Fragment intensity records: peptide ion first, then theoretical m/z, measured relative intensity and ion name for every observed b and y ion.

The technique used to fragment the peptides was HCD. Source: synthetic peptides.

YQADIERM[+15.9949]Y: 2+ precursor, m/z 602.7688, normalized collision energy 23
1. 182.08   1 [y1]
2. 292.13   68 [b2]
3. 329.12   3 [y2]
4. 363.17   13 [b3]
5. 364.18   2 [y5²⁺]
6. 478.19   6 [b4]
7. 485.22   7 [y3]
8. 512.23   13 [b8²⁺]
9. 521.24   8 [y8²⁺]
10. 591.28   3 [b5]
11. 614.26   16 [y4]
12. 720.32   2 [b6]
13. 727.34   11 [y5]
14. 842.37   23 [y6]
15. 876.42   3 [b7]
16. 913.41   100 [y7]
17. 1041.47   4 [y8]

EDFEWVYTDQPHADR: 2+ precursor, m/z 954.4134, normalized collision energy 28
1. 175.12   7 [y1]
2. 245.08   11 [b2]
3. 290.15   4 [y2]
4. 361.18   7 [y3]
5. 392.15   14 [b3]
6. 498.24   3 [y4]
7. 521.19   22 [b4]
8. 551.75   4 [y9²⁺]
9. 595.29   35 [y5]
10. 601.28   2 [y10²⁺]
11. 694.32   7 [y11²⁺]
12. 707.27   21 [b5]
13. 723.35   28 [y6]
14. 758.84   2 [y12²⁺]
15. 806.34   16 [b6]
16. 832.38   5 [y13²⁺]
17. 838.38   16 [y7]
18. 939.43   38 [y8]
19. 969.40   3 [b7]
20. 1102.49   100 [y9]
21. 1185.47   2 [b9]
22. 1201.56   49 [y10]
23. 1387.64   25 [y11]
24. 1516.68   4 [y12]

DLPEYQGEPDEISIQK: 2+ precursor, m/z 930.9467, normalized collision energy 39
1. 147.11   19 [y1]
2. 229.12   21 [b2]
3. 275.17   52 [y2]
4. 326.17   14 [b3]
5. 388.26   32 [y3]
6. 455.21   77 [b4]
7. 465.25   2 [y8²⁺]
8. 475.29   100 [y4]
9. 588.37   25 [y5]
10. 618.28   3 [b5]
11. 717.41   17 [y6]
12. 832.44   5 [y7]
13. 929.49   66 [y8]
14. 932.40   2 [b8]
15. 1058.54   4 [y9]
16. 1115.56   23 [y10]
17. 1243.62   2 [y11]
18. 1406.68   6 [y12]
19. 1535.72   2 [y13]

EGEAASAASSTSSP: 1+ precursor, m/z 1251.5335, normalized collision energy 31
1. 387.15   41 [b4]
2. 458.19   46 [b5]
3. 545.22   49 [b6]
4. 616.26   100 [b7]
5. 687.29   80 [b8]
6. 774.33   61 [b9]

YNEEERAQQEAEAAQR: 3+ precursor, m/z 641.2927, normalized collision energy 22
1. 278.11   38 [b2]
2. 374.21   15 [y3]
3. 407.16   15 [b3]
4. 445.25   23 [y4]
5. 510.72   8 [b8²⁺]
6. 574.29   31 [y5]
7. 574.75   23 [b9²⁺]
8. 629.32   15 [y11²⁺]
9. 639.27   38 [b10²⁺]
10. 645.33   38 [y6]
11. 674.79   23 [b11²⁺]
12. 693.84   23 [y12²⁺]
13. 739.31   15 [b12²⁺]
14. 758.36   38 [y13²⁺]
15. 774.37   15 [y7]
16. 822.88   100 [y14²⁺]
17. 879.90   31 [y15²⁺]
18. 902.43   15 [y8]
19. 1020.44   8 [b8]

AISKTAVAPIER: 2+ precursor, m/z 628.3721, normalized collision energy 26
1. 175.12   9 [y1]
2. 185.13   18 [b2]
3. 400.26   18 [b4]
4. 492.80   18 [y9²⁺]
5. 501.30   18 [b5]
6. 514.30   27 [y4]
7. 536.31   73 [y10²⁺]
8. 572.34   18 [b6]
9. 585.34   45 [y5]
10. 671.41   18 [b7]
11. 684.40   45 [y6]
12. 742.45   9 [b8]
13. 755.44   55 [y7]
14. 856.49   100 [y8]
15. 1071.62   18 [y10]

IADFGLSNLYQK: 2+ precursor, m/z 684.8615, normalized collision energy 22
1. 147.11   36 [y1]
2. 185.13   83 [b2]
3. 275.17   30 [y2]
4. 300.16   95 [b3]
5. 438.23   44 [y3]
6. 447.22   31 [b4]
7. 461.75   2 [y8²⁺]
8. 504.25   37 [b5]
9. 535.29   13 [y9²⁺]
10. 551.32   13 [y4]
11. 592.80   36 [y10²⁺]
12. 617.33   41 [b6]
13. 628.32   17 [y11²⁺]
14. 665.36   28 [y5]
15. 704.36   8 [b7]
16. 752.39   100 [y6]
17. 818.40   5 [b8]
18. 865.48   29 [y7]
19. 922.50   96 [y8]
20. 931.49   14 [b9]
21. 1069.57   35 [y9]
22. 1094.55   8 [b10]
23. 1184.59   65 [y10]
24. 1222.61   11 [b11]
25. 1255.63   19 [y11]